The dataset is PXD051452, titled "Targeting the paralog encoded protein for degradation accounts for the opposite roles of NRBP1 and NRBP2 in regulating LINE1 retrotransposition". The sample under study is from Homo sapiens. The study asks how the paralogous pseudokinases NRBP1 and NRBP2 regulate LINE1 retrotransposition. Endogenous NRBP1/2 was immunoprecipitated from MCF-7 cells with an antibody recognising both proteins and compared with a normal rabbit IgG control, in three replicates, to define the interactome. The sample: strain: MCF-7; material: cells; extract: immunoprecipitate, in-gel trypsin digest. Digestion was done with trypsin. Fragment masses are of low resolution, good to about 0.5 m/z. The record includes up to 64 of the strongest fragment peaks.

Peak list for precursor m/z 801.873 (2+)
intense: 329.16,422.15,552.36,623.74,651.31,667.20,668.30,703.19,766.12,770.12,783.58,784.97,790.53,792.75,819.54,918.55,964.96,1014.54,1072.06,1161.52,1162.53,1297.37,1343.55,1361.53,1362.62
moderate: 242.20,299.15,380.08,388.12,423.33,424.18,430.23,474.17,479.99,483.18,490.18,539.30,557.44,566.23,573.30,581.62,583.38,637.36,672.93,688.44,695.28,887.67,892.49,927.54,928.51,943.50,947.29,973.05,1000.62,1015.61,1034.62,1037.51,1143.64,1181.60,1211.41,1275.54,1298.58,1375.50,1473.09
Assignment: LQSIM(ox)SFLDEM(ox)EK, secure, 99%
Modifications: oxidation on M5 and oxidation on M11
Chemical formula: C68H111N15O25S2
Calculated mass: 1601.7317 Da
Matched intensity: 38%
Backbone bonds with an ion: 7 of 12
Stretches of unproven order: L1-Q2, F7-L8, E10-K13
Fragment matches: {"b2": 242.20, "b3": 329.16, "y4": 552.36, "y5": 667.20, "y5 iso1": 668.30, "prec-H2O^2+": 792.75, "b8-H2O": 918.55, "y7": 927.54, "y7 iso1": 928.51, "y8": 1014.54, "y8 iso1": 1015.61, "b9-NH3": 1034.62, "y9": 1161.52, "y9 iso1": 1162.53, "y11-H2O": 1343.55, "y11": 1361.53, "y11 iso1": 1362.62}